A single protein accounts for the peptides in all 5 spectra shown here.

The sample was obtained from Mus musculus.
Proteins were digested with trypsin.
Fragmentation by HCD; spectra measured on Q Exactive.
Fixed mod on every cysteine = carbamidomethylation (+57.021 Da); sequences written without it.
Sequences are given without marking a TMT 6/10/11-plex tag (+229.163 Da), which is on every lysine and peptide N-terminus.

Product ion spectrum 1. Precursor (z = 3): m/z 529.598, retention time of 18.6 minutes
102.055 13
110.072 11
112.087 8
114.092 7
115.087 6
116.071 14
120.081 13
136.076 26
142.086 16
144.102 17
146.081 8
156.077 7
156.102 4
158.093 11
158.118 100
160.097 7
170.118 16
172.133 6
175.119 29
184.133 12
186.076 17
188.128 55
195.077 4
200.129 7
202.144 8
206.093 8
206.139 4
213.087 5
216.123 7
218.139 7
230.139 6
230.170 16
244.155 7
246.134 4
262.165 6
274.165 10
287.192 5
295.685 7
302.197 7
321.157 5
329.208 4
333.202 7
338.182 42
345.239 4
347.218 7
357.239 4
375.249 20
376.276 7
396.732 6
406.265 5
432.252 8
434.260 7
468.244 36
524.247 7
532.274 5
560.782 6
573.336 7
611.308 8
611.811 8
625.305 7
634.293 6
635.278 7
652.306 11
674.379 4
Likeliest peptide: GFRTEDQGEYR
How sure: confident
Peak identities: 102.055 [immonium E] | 112.087 [immonium R-NH3] | 120.081 [immonium F] | 136.076 [immonium Y] | 158.093 [y1-NH3] | 175.119 [y1] | 230.170 [cleaved tag] | 287.192 [b1] | 295.685 [b3^2] | 321.157 [y2-NH3] | 338.182 [y2] | 406.265 [a2] | 434.260 [b2] | 468.244 [b6^2] | 524.247 [y4] | 532.274 [b7^2] | 560.782 [b8^2] | 573.336 [b3-NH3] | 625.305 [b9^2] | 634.293 [y5-H2O] | 635.278 [y5-NH3] | 652.306 [y5] | 674.379 [b4-NH3]

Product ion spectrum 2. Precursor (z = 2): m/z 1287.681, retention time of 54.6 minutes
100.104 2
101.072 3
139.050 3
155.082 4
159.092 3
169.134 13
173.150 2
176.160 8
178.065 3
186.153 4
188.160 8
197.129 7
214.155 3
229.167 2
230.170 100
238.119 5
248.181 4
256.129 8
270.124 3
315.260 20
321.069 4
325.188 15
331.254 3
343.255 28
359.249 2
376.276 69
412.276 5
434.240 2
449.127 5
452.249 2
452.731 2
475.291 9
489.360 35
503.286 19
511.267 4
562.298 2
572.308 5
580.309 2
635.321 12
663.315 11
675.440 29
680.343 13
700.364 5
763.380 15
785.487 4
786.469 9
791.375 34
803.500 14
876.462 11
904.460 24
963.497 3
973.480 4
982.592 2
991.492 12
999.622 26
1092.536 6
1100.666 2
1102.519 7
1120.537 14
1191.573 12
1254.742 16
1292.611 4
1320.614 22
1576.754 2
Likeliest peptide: LCCQLSEAEPGTPVQWLK
How sure: confident
Peak identities: 101.072 [immonium Q] | 155.082 [int. PG] | 159.092 [immonium W] | 169.134 [int. PV-CO] | 197.129 [int. PV] | 230.170 [cleaved tag] | 238.119 [int. PGT-H2O] | 256.129 [int. PGT] | 315.260 [a1] | 321.069 [int. CC] | 325.188 [int. PVQ] | 343.255 [b1] | 359.249 [y1-NH3] | 376.276 [y1] | 449.127 [int. CCQ] | 452.249 [int. PGTPV] | 475.291 [a2] | 489.360 [y2] | 503.286 [b2] | 511.267 [int. PVQW] | 580.309 [int. PGTPVQ] | 635.321 [a3] | 663.315 [b3] | 675.440 [y3] | 763.380 [a4] | 785.487 [y4-H2O] | 786.469 [y4-NH3] | 791.375 [b4] | 803.500 [y4] | 876.462 [a5] | 904.460 [b5] | 963.497 [a6] | 973.480 [b6-H2O] | 982.592 [y6-NH3] | 991.492 [b6] | 999.622 [y6] | 1092.536 [a7] | 1100.666 [y7] | 1102.519 [b7-H2O] | 1120.537 [b7] | 1191.573 [b8] | 1254.742 [y9] | 1292.611 [a9] | 1320.614 [b9]

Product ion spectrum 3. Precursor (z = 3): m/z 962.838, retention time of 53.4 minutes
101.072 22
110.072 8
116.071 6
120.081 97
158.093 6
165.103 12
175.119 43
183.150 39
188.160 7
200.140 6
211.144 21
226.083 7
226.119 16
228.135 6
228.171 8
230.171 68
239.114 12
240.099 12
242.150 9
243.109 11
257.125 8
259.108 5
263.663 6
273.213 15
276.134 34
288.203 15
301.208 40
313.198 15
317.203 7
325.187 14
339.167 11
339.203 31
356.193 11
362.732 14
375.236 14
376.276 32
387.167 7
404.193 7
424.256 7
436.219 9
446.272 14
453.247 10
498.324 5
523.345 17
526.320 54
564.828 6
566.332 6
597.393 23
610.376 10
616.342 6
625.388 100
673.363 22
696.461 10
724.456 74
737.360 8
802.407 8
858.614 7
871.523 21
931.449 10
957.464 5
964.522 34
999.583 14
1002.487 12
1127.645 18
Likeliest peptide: APQVVFQQPLQNLQAEEGSM[Oxidation]ASLR
How sure: confident
Peak identities: 101.072 [immonium Q] | 120.081 [immonium F] | 158.093 [y1-NH3] | 175.119 [y1] | 183.150 [int. PL-CO] | 200.140 [int. QV-CO] | 211.144 [int. PL] | 226.119 [int. PQ] | 228.135 [int. QV] | 230.171 [cleaved tag] | 242.150 [int. LQ] | 243.109 [int. QN] | 257.125 [int. QQ] | 273.213 [a1] | 276.134 [int. FQ] | 288.203 [y2] | 301.208 [b1] | 325.187 [int. PQV] | 339.203 [int. QPL] | 356.193 [int. LQN] | 375.236 [y3] | 404.193 [int. FQQ] | 424.256 [int. PQVV] | 446.272 [y4] | 453.247 [int. PLQN] | 498.324 [a3] | 526.320 [b3] | 566.332 [int. PLQNL] | 597.393 [a4] | 616.342 [y6-CH4SO] | 625.388 [b4] | 673.363 [y7-CH4SO] | 696.461 [a5] | 724.456 [b5] | 737.360 [y7] | 802.407 [y8-CH4SO] | 871.523 [b6] | 931.449 [y9-CH4SO] | 999.583 [b7] | 1002.487 [y10-CH4SO] | 1127.645 [b8]

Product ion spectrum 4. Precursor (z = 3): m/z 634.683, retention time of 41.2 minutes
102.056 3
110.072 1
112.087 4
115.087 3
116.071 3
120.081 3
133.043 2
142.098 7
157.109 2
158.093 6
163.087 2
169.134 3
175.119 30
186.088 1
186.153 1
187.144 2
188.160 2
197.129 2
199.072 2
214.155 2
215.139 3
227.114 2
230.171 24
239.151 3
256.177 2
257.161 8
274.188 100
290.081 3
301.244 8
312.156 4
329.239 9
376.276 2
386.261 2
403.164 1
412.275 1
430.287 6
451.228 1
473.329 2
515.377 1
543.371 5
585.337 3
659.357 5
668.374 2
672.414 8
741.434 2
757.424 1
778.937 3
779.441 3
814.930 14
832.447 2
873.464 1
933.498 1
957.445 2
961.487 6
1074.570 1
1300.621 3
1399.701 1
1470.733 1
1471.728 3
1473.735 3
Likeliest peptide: VTLECELSRPVDVR
How sure: confident
Peak identities: 102.056 [immonium E] | 112.087 [immonium R-NH3] | 133.043 [immonium C(cam)] | 157.109 [y1-H2O] | 158.093 [y1-NH3] | 169.134 [int. PV-CO] | 175.119 [y1] | 187.144 [int. TL-CO] | 197.129 [int. PV] | 215.139 [int. TL] | 230.171 [cleaved tag] | 256.177 [y2-H2O] | 257.161 [y2-NH3] | 274.188 [y2] | 290.081 [int. EC] | 301.244 [a1] | 312.156 [int. PVD] | 329.239 [b1] | 403.164 [int. LEC] | 412.275 [b2-H2O] | 430.287 [b2] | 515.377 [a3] | 543.371 [b3] | 585.337 [y5] | 659.357 [b9^2] | 672.414 [b4] | 741.434 [y6] | 757.424 [b11^2] | 814.930 [b12^2] | 832.447 [b5] | 933.498 [a6] | 961.487 [b6] | 1074.570 [b7]

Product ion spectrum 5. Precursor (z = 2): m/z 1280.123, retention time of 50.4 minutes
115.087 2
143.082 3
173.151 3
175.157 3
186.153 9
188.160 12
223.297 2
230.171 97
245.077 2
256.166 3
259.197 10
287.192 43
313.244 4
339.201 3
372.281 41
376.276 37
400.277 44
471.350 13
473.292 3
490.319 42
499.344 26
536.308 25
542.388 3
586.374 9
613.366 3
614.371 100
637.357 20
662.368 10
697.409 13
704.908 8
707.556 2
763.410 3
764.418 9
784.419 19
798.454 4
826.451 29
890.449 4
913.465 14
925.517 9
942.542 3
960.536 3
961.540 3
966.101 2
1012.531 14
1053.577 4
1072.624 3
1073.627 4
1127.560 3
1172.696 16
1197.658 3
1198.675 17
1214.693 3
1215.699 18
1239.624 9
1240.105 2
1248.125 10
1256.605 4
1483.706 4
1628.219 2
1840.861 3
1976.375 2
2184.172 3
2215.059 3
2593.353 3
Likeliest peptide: GLVDM[Oxidation]EVQADEDVEFTCK
How sure: confident
Peak identities: 230.171 [cleaved tag] | 245.077 [int. DE] | 259.197 [a1] | 287.192 [b1] | 372.281 [a2] | 376.276 [y1] | 400.277 [b2] | 471.350 [a3] | 499.344 [b3] | 536.308 [y2] | 586.374 [a4] | 614.371 [b4] | 637.357 [y3] | 697.409 [b5-CH4SO] | 784.419 [y4] | 826.451 [b6-CH4SO] | 890.449 [b6] | 913.465 [y5] | 925.517 [b7-CH4SO] | 1012.531 [y6] | 1053.577 [b8-CH4SO] | 1127.560 [y7] | 1248.125 [parent-CH4SO^2] | 1256.605 [y8] | 1483.706 [b12-CH4SO]

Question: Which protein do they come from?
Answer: Obscurin (Obscn, A2AAJ9).